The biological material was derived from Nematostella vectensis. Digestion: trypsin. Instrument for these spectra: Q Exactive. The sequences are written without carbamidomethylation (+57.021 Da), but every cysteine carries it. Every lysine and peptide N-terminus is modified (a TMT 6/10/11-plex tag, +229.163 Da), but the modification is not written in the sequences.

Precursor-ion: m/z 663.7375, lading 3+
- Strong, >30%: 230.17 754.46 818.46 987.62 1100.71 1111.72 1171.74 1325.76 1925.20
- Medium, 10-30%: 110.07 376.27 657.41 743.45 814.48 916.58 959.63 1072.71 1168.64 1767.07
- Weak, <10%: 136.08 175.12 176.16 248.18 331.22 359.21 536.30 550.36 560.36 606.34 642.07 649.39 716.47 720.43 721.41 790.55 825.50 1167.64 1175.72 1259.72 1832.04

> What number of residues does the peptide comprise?
Length: 12 residues.

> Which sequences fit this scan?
{"KEISALAPPTM[+15.9949]K": 0.90, "KEISALAPP[+15.9949]TMK": 0.05}

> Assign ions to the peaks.
230.17 (intact tag), 376.27 (y1), 560.36 (y3-64), 606.34 (y3-18), 657.41 (y4-64), 716.47 (b2), 721.41 (y4), 754.46 (y5-64), 818.46 (y5), 825.50 (y6-64), 916.58 (b4), 959.63 (a5), 987.62 (b5), 1072.71 (a6), 1100.71 (b6), 1171.74 (b7)

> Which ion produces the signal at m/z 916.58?
m/z 916.58 is labelled b4, which refers to the first 4 residues (KEIS), charge 1+.

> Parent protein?
Uncharacterized protein (NEMVEDRAFT_v1g188243, A7SCN8), residues 316 to 327 (other genes whose proteins hold it: 1).

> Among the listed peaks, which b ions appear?
b2, b4, b5, b6 and b7.